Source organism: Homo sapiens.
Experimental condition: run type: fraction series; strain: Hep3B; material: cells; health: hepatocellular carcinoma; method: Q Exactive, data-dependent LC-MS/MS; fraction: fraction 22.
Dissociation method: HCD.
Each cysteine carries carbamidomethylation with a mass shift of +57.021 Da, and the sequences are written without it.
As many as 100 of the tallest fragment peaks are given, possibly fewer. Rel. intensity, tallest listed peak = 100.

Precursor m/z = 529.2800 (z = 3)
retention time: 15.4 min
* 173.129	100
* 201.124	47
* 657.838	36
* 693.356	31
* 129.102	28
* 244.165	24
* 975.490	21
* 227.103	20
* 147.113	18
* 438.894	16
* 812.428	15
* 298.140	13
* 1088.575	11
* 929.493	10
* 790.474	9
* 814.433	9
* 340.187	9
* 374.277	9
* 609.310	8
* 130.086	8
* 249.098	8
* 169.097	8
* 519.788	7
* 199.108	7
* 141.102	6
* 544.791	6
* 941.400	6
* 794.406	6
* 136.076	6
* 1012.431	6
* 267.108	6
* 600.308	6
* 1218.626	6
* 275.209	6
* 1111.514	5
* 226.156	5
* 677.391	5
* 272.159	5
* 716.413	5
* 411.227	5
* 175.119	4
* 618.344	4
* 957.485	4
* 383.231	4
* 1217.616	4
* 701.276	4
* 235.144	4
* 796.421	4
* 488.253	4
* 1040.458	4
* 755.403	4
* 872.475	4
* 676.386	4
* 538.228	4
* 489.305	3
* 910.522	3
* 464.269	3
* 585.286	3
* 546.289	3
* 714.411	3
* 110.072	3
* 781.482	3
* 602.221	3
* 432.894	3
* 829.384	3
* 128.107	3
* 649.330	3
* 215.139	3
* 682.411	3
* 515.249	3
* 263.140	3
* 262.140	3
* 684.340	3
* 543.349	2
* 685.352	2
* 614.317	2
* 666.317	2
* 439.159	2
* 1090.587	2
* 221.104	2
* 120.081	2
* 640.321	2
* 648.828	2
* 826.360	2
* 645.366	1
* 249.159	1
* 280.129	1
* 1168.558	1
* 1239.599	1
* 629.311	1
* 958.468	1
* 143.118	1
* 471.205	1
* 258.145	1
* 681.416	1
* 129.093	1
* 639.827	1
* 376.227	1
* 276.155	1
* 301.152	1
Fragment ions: 147.113 -> y(1) +K, 275.209 -> y(2) +K, 374.277 -> y(3) +V, 489.305 -> y(4) +D, 618.344 -> y(5) +E, 755.403 -> y(6) +H, 812.428 -> y(7) +G, 975.490 -> y(8) +Y, 488.253 -> y(8)^2, 1088.575 -> y(9) +I, 544.791 -> y(9)^2, 1217.616 -> y(10) +E, 609.310 -> y(10)^2, 657.838 -> y(11)^2 +P, 438.894 -> y(11)^3, 693.356 -> y(12)^2 +A, 201.124 -> b(2) +SI, 272.159 -> b(3) +A, 129.102 -> y(1)-H2O, 130.086 -> y(1)-NH3, 957.485 -> y(8)-H2O, 958.468 -> y(8)-NH3, 600.308 -> y(10)-H2O^2, 648.828 -> y(11)-H2O^2, 649.330 -> y(11)-NH3^2, 173.129 -> a(2), 244.165 -> a(3), 141.102 -> int AP-CO, 169.097 -> int AP, 199.108 -> int PE-CO, 227.103 -> int PE, 249.098 -> int HE-H2O, 267.108 -> int HE, 280.129 -> int APE-H2O, 298.140 -> int APE, 340.187 -> int PEI, 411.227 -> int IAPE, 439.159 -> int GHED, 110.072 -> imm H, 136.076 -> imm Y, 1218.626 -> y(10) isotope
Proposed peptide: SIAPEIYGHEDVKK [almost certain, 99%]
Calculated monoisotopic mass: 1584.8148 Da | Precursor mass error: +2.1 ppm | Backbone bonds with an ion: 12 of 13 | From protein: DNA replication licensing factor MCM7 (MCM7, P33993) | Taxon: Homo sapiens | Order not shown by the fragments: S1-I2